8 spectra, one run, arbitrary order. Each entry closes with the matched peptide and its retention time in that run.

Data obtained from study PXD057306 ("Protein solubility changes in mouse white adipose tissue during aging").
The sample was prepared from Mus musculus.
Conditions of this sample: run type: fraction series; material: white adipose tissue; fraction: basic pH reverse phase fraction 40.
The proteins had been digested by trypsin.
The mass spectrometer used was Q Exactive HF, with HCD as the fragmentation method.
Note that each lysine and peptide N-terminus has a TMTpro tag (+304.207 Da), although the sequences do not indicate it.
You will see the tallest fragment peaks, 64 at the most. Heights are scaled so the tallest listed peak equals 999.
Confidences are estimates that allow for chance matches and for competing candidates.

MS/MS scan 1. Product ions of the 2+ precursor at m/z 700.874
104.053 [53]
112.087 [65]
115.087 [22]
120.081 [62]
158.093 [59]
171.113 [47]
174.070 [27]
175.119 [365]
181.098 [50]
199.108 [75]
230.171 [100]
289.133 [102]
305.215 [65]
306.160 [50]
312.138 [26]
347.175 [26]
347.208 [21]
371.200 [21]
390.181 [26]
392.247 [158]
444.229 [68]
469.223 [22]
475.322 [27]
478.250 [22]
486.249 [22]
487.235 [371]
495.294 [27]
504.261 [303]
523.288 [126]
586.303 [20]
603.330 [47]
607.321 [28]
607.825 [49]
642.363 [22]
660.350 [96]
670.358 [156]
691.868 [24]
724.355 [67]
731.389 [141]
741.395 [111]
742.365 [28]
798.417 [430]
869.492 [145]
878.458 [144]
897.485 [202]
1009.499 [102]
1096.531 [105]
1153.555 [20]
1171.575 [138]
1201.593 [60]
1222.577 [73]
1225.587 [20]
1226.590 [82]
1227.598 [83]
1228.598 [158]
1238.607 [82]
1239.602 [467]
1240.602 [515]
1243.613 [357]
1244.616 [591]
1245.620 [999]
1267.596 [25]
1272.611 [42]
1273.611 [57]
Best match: SMFAGVPTMR (0.99)
Fragment ions:
m/z 175.119: y1
m/z 306.160: y2
m/z 504.261: y4
m/z 603.330: y5
m/z 660.350: y6
m/z 731.389: y7
m/z 878.458: y8
m/z 1009.499: y9
m/z 392.247: b1
m/z 523.288: b2
m/z 670.358: b3
m/z 741.395: b4
m/z 798.417: b5
m/z 897.485: b6
m/z 158.093: y1-NH3
m/z 289.133: y2-NH3
m/z 390.181: y3-NH3
m/z 486.249: y4-H2O
m/z 487.235: y4-NH3
m/z 586.303: y5-NH3
m/z 495.294: a2
m/z 642.363: a3
m/z 869.492: a6
m/z 691.868: precursor-H2O++
m/z 104.053: immonium M
m/z 112.087: immonium R-NH3
m/z 120.081: immonium F
m/z 305.215: cleaved tag
Elution time: 46.0 minutes

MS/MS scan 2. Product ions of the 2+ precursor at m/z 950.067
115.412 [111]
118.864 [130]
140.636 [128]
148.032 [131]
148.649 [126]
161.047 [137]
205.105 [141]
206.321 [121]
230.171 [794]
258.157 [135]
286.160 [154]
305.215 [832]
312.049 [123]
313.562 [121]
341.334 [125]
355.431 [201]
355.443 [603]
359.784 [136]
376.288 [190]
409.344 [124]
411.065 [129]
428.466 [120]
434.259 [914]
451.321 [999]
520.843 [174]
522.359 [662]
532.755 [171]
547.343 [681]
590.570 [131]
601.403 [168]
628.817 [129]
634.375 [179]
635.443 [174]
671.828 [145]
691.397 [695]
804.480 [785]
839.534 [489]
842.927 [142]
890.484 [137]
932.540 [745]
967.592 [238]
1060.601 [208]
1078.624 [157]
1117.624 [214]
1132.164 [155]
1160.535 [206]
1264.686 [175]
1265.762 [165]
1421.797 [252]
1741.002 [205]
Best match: ELSGIQQGFLAK (0.99)
Fragment ions:
m/z 451.321: y1
m/z 522.359: y2
m/z 635.443: y3
m/z 839.534: y5
m/z 967.592: y6
m/z 1265.762: y9
m/z 434.259: b1
m/z 547.343: b2
m/z 634.375: b3
m/z 691.397: b4
m/z 804.480: b5
m/z 932.540: b6
m/z 1060.601: b7
m/z 1117.624: b8
m/z 1264.686: b9
m/z 1078.624: y7-NH3
m/z 305.215: cleaved tag
Elution time: 58.8 minutes

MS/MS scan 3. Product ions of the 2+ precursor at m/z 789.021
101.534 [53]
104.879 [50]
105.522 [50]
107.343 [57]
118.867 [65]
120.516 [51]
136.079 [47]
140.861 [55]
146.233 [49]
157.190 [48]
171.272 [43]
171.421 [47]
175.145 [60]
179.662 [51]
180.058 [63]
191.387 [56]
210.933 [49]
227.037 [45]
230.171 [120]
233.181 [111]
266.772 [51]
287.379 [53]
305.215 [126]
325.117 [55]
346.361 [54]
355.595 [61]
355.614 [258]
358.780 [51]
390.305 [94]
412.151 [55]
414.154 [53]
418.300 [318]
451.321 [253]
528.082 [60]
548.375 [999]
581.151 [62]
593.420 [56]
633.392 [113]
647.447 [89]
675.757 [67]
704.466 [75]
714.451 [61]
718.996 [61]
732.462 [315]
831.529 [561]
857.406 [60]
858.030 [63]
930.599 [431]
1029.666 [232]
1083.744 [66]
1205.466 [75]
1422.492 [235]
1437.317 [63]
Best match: LQSVVVVPK (0.99)
Fragment ions:
m/z 451.321: y1
m/z 548.375: y2
m/z 647.447: y3
m/z 418.300: b1
m/z 633.392: b3
m/z 732.462: b4
m/z 831.529: b5
m/z 930.599: b6
m/z 1029.666: b7
m/z 714.451: b4-H2O
m/z 390.305: a1
m/z 704.466: a4
m/z 305.215: cleaved tag
Elution time: 53.6 minutes

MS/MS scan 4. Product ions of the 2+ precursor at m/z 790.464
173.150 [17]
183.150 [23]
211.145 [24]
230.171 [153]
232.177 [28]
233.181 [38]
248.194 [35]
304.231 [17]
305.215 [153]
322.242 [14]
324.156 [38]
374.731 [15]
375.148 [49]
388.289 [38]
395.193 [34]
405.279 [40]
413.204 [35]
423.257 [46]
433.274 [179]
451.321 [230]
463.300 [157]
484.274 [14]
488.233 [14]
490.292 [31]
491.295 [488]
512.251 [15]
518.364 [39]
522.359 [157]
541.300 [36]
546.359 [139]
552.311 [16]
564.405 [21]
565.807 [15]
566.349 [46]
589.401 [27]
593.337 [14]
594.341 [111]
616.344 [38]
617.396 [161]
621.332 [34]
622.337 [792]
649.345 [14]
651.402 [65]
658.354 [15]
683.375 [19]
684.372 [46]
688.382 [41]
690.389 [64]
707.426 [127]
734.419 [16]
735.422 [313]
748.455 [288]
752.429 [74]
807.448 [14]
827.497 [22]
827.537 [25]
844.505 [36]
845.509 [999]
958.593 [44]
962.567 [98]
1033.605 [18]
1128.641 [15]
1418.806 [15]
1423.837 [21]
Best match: WMIPPEAK (0.99)
Fragment ions:
m/z 451.321: y1
m/z 522.359: y2
m/z 651.402: y3
m/z 748.455: y4
m/z 374.731: y4++
m/z 845.509: y5
m/z 423.257: y5++
m/z 958.593: y6
m/z 491.295: b1
m/z 622.337: b2
m/z 735.422: b3
m/z 827.497: y5-H2O
m/z 463.300: a1
m/z 594.341: a2
m/z 707.426: a3
m/z 183.150: int. IP-CO
m/z 211.145: int. IP
m/z 324.156: int. PPE
m/z 395.193: int. PPEA
m/z 305.215: cleaved tag
Probably mixed in: QLAPIWDK [z=2] - b2 546.359, y2 566.349, b3 617.396, y3 752.429, b5 827.537, y5 962.567, y6 1033.605, b7 1128.641
Elution time: 54.5 minutes

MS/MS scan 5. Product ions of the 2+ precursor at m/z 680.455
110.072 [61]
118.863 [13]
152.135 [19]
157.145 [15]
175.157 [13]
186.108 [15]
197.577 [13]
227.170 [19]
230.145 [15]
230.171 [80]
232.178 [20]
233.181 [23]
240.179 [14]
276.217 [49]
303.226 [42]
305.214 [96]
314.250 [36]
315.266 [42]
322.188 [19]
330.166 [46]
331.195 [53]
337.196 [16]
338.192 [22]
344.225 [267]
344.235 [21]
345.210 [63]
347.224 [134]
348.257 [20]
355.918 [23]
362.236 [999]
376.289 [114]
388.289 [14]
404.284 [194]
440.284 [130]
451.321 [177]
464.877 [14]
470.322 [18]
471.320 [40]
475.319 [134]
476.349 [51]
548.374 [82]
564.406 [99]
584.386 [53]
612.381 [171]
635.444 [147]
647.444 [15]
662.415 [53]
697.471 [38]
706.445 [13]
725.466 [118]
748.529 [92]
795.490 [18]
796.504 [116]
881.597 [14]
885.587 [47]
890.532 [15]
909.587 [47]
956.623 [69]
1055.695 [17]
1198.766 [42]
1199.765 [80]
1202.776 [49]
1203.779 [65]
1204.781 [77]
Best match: VAHLALK (0.99)
Fragment ions:
m/z 451.321: y1
m/z 564.406: y2
m/z 635.444: y3
m/z 748.529: y4
m/z 885.587: y5
m/z 956.623: y6
m/z 404.284: b1
m/z 475.319: b2
m/z 612.381: b3
m/z 725.466: b4
m/z 796.504: b5
m/z 909.587: b6
m/z 376.289: a1
m/z 584.386: a3
m/z 697.471: a4
m/z 881.597: a6
m/z 322.188: int. AHL
m/z 110.072: immonium H
m/z 305.214: cleaved tag
Elution time: 32.8 minutes

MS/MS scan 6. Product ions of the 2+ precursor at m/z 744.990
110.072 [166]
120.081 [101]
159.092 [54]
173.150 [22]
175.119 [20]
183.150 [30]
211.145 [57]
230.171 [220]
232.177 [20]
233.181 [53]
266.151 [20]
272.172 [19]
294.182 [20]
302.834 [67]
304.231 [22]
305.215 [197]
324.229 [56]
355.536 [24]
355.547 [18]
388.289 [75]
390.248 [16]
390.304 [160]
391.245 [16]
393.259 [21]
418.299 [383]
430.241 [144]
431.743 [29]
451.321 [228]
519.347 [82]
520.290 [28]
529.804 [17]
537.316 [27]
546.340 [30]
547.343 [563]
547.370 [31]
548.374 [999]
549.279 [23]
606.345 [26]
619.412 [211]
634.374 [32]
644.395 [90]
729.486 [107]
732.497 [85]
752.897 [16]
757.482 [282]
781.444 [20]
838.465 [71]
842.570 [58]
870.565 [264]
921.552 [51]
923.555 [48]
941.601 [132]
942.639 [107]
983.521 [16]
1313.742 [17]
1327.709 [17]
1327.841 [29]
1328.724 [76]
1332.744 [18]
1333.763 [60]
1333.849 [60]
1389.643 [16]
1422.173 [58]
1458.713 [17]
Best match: LEPLLAPK (0.99)
Fragment ions:
m/z 451.321: y1
m/z 548.374: y2
m/z 619.412: y3
m/z 732.497: y4
m/z 942.639: y6
m/z 418.299: b1
m/z 547.343: b2
m/z 644.395: b3
m/z 757.482: b4
m/z 870.565: b5
m/z 941.601: b6
m/z 390.304: a1
m/z 519.347: a2
m/z 729.486: a4
m/z 842.570: a5
m/z 183.150: int. PL-CO
m/z 211.145: int. PL
m/z 324.229: int. PLL
m/z 305.215: cleaved tag
Elution time: 55.3 minutes

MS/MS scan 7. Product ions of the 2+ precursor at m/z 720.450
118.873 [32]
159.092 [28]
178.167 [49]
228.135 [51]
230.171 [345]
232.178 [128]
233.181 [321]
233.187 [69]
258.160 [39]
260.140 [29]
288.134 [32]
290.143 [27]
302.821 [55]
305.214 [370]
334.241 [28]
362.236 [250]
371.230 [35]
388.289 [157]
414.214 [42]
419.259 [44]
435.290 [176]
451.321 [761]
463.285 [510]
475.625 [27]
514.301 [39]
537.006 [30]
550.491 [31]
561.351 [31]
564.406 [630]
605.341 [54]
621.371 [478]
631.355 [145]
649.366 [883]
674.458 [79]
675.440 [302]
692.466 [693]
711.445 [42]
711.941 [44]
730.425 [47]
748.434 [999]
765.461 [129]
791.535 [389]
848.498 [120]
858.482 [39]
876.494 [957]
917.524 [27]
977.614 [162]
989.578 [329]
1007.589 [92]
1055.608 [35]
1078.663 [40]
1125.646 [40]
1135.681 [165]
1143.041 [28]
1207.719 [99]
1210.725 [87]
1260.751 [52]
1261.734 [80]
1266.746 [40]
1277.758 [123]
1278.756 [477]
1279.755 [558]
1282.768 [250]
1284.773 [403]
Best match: GTWVQLK (0.99)
Fragment ions:
m/z 451.321: y1
m/z 564.406: y2
m/z 692.466: y3
m/z 791.535: y4
m/z 977.614: y5
m/z 1078.663: y6
m/z 362.236: b1
m/z 463.285: b2
m/z 649.366: b3
m/z 748.434: b4
m/z 876.494: b5
m/z 989.578: b6
m/z 674.458: y3-H2O
m/z 675.440: y3-NH3
m/z 631.355: b3-H2O
m/z 730.425: b4-H2O
m/z 858.482: b5-H2O
m/z 334.241: a1
m/z 435.290: a2
m/z 621.371: a3
m/z 848.498: a5
m/z 711.445: precursor-H2O++
m/z 711.941: precursor-NH3++
m/z 228.135: int. VQ
m/z 260.140: int. TW-CO
m/z 288.134: int. TW
m/z 414.214: int. WVQ
m/z 159.092: immonium W
m/z 305.214: cleaved tag
Elution time: 45.1 minutes

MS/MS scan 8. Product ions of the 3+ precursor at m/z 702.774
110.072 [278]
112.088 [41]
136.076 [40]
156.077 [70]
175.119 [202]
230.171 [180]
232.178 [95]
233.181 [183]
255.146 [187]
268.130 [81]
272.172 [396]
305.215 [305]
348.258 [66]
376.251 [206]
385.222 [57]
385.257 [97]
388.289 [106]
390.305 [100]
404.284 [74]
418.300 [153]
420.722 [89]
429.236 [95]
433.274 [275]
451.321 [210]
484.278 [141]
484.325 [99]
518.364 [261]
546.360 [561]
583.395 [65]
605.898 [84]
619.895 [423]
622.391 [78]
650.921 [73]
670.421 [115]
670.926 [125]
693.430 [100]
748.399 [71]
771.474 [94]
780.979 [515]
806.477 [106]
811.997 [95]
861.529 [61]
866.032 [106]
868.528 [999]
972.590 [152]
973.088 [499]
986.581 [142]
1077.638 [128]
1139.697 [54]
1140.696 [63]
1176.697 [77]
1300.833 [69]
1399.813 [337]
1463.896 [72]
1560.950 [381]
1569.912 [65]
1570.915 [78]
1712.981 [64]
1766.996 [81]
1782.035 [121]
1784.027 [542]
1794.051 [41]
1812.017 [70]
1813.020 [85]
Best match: AGLPYKPSTVVIPR (0.99)
Fragment ions:
m/z 175.119: y1
m/z 272.172: y2
m/z 385.257: y3
m/z 484.325: y4
m/z 583.395: y5
m/z 771.474: y7
m/z 868.528: y8
m/z 1300.833: y9
m/z 650.921: y9++
m/z 1463.896: y10
m/z 1560.950: y11
m/z 780.979: y11++
m/z 866.032: y13++
m/z 376.251: b1
m/z 433.274: b2
m/z 546.360: b3
m/z 806.477: b5
m/z 619.895: b6++
m/z 811.997: b10++
m/z 861.529: b11++
m/z 255.146: y2-NH3
m/z 348.258: a1
m/z 518.364: a3
m/z 484.278: int. PSTVV
m/z 693.430: int. PYK
m/z 112.088: immonium R-NH3
m/z 136.076: immonium Y
m/z 305.215: cleaved tag
Elution time: 47.5 minutes